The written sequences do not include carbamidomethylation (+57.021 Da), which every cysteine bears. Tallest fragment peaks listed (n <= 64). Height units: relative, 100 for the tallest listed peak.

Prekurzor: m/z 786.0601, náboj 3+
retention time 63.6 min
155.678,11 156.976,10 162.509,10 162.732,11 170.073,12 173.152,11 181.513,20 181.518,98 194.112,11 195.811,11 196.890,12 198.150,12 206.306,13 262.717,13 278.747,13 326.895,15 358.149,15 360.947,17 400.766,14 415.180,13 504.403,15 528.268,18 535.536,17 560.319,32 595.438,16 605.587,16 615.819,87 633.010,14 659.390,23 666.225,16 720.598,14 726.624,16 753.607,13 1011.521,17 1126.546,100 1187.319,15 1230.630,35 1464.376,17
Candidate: ANRWPLCIDPQM[+15.9949]QAVNWIK, fairly confident
Mods: oxidation on M12; Theoretical neutral mass: 2355.1616 Da; Precursor mass error: -1.3 ppm; Share of listed intensity explained: 38%; Cleavages seen: 5 of 18; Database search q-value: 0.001
Identified fragments: {"b4+": 528.27, "y4+": 560.32, "y10++": 615.82, "y5+": 659.39, "b8+": 1011.52, "b9+": 1126.55, "y10+": 1230.63}

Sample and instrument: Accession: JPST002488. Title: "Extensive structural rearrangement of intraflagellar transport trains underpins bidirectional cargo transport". The analysed material came from Chlamydomonas reinhardtii. The sample: strain: CC-4422 (dhc1b-3, mt+); genotype: dhc1b-3 temperature-sensitive dynein-2 heavy chain mutant; material: cilia; treatment: 34 °C for 10 hours, in situ DSSO cross-linking; medium: Tris-acetate-phosphate (TAP); extract: DSSO cross-linked peptides, size exclusion chromatography fraction; fraction: SEC C4. Cleaved with trypsin. MS/MS acquired on Orbitrap Eclipse.